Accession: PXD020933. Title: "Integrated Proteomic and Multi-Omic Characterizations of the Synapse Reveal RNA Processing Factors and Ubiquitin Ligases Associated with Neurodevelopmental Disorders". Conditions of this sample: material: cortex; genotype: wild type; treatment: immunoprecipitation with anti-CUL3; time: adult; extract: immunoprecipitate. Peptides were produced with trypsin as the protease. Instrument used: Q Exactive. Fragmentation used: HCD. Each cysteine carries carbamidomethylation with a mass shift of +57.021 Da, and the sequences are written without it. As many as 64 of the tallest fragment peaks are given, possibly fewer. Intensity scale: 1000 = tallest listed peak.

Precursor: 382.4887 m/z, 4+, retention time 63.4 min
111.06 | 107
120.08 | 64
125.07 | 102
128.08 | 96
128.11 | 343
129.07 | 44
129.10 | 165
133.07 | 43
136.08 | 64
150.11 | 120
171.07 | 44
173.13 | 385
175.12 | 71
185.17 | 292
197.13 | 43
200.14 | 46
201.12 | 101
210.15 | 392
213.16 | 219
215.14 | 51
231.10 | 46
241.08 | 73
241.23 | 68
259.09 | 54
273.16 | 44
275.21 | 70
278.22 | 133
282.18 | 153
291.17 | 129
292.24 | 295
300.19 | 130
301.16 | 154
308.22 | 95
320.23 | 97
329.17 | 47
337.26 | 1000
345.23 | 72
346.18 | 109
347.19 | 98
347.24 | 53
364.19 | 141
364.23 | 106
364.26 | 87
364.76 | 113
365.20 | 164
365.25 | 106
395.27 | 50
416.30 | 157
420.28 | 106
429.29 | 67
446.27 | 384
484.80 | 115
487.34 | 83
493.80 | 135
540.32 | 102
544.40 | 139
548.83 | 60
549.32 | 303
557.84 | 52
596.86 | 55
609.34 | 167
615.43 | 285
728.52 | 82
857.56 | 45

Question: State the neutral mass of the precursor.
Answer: Taking the proton mass 1.00728 off the m/z and then multiplying by 4 gives 1525.926 Da.

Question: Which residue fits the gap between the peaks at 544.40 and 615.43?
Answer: Subtraction gives 71.03, which matches the residue mass of alanine (A) (71.04).

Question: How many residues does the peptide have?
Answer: Peptide length = 13 residues.

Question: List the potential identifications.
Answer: VLSLQEEIAKLRK
Conf.: very high, 99%

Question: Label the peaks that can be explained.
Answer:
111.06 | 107 none
120.08 | 64 none
125.07 | 102 none
128.08 | 96 none
128.11 | 343 none
129.07 | 44 none
129.10 | 165 y1-H2O
133.07 | 43 none
136.08 | 64 none
150.11 | 120 none
171.07 | 44 none
173.13 | 385 none
175.12 | 71 none
185.17 | 292 a2
197.13 | 43 none
200.14 | 46 y3-NH3²⁺
201.12 | 101 none
210.15 | 392 none
213.16 | 219 b2
215.14 | 51 none
231.10 | 46 none
241.08 | 73 none
241.23 | 68 none
259.09 | 54 none
273.16 | 44 none
275.21 | 70 none
278.22 | 133 none
282.18 | 153 b3-H2O
291.17 | 129 none
292.24 | 295 none
300.19 | 130 b3
301.16 | 154 none
308.22 | 95 y5²⁺
320.23 | 97 none
329.17 | 47 none
337.26 | 1000 none
345.23 | 72 none
346.18 | 109 none
347.19 | 98 none
347.24 | 53 none
364.19 | 141 none
364.23 | 106 none
364.26 | 87 none
364.76 | 113 y6²⁺
365.20 | 164 none
365.25 | 106 none
395.27 | 50 b4-H2O
416.30 | 157 y3
420.28 | 106 y7-H2O²⁺
429.29 | 67 y7²⁺
446.27 | 384 none
484.80 | 115 y8-H2O²⁺
487.34 | 83 none
493.80 | 135 y8²⁺
540.32 | 102 none
544.40 | 139 y4
548.83 | 60 y9-H2O²⁺
549.32 | 303 y9-NH3²⁺
557.84 | 52 y9²⁺
596.86 | 55 none
609.34 | 167 none
615.43 | 285 y5
728.52 | 82 y6
857.56 | 45 y7

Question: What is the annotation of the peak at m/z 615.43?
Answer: You are looking at y5 at m/z 615.43, which corresponds to the last 5 residues (AKLRK), charge 1+.

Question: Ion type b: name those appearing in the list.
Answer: b2 and b3.

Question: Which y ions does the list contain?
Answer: y3, y4, y5, y6, y7, y8 and y9.